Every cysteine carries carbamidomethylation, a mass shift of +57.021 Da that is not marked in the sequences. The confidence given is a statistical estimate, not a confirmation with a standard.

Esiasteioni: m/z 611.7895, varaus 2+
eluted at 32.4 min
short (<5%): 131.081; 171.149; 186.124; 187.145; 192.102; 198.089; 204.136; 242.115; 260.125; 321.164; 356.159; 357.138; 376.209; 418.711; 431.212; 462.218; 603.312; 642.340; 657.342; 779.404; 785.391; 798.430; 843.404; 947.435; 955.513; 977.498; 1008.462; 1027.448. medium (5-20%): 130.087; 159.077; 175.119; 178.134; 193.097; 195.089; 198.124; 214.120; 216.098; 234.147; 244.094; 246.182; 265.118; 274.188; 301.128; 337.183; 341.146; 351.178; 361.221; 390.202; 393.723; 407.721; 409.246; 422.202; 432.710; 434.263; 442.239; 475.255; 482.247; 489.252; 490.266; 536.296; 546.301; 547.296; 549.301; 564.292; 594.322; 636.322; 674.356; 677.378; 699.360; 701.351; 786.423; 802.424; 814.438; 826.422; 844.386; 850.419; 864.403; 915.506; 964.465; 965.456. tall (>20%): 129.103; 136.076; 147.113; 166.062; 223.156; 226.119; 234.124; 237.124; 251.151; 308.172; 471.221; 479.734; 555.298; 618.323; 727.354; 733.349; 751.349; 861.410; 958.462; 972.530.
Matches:
1) TYPQDQESVR, near certain, 99%
Modifications: none | Calculated monoisotopic mass: 1221.5626 Da | Explained intensity: 34% | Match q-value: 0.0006 | Neutral mass: 1221.564 Da
Fragment matches:
175.119,y1
274.188,y2
361.221,y3
490.266,y4
618.323,y5
733.349,y6
861.410,y7
431.212,y7(2+)
958.462,y8
479.734,y8(2+)
265.118,b2
843.404,y7-H2O
844.386,y7-NH3
422.202,y7-H2O(2+)
471.221,y8-NH3(2+)
237.124,a2
341.146,PQD internal
136.076,immonium Y
Another precursor seems to contribute: LHGLQQHYVK, charge 2, m/z 611.84; its peaks: y1 147.113, y2 246.182, b2 251.151, b3 308.172, y3 409.246, y4 546.301, b6 677.378, y6 802.424, b7 814.438, y7 915.506, y8 972.530, b8 977.498

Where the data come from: Species of origin: Bombyx mori. The sample: material: whole animal; time: pupa, day 3 post-pupation; stage: pupa. The proteins were cleaved with trypsin. The instrument was Orbitrap Exploris 480, and the fragmentation method was HCD.